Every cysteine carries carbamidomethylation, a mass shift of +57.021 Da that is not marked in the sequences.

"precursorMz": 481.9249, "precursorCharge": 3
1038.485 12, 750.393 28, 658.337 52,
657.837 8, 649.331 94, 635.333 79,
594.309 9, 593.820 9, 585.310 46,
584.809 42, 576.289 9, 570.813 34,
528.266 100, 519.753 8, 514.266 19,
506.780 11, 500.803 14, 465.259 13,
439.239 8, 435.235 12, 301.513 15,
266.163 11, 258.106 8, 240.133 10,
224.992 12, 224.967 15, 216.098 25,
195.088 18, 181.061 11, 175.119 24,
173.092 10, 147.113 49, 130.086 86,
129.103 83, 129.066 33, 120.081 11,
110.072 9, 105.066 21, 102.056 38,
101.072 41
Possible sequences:
- GAEADRIRGELEK	99%
Elemental formula: C59H102N20O22 | Calculated mass: 1442.7478 Da | Error: +3.5 ppm | Backbone bonds with an ion: 7 of 12
Explained peaks:
101.072,a2
102.056,Imm-E
129.066,b2
129.103,y1-18
130.086,y1-17
147.113,y1
258.106,b3
435.235,b8^2
439.239,y11^3
500.803,y8^2
519.753,b10-17^2
528.266,b10^2
576.289,b11-17^2
584.809,b11^2
585.310,b11^2 iso1
649.331,b12^2

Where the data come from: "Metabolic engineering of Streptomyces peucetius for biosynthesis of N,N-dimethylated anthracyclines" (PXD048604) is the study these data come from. Source organism: Streptomyces peucetius subsp. caesius. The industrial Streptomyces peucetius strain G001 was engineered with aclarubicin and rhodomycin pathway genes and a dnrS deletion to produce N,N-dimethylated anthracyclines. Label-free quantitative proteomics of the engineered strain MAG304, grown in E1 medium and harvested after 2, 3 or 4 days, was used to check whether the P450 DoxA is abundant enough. The enzyme used for digestion was trypsin. Mass spectrometer Q Exactive HF, fragmentation HCD.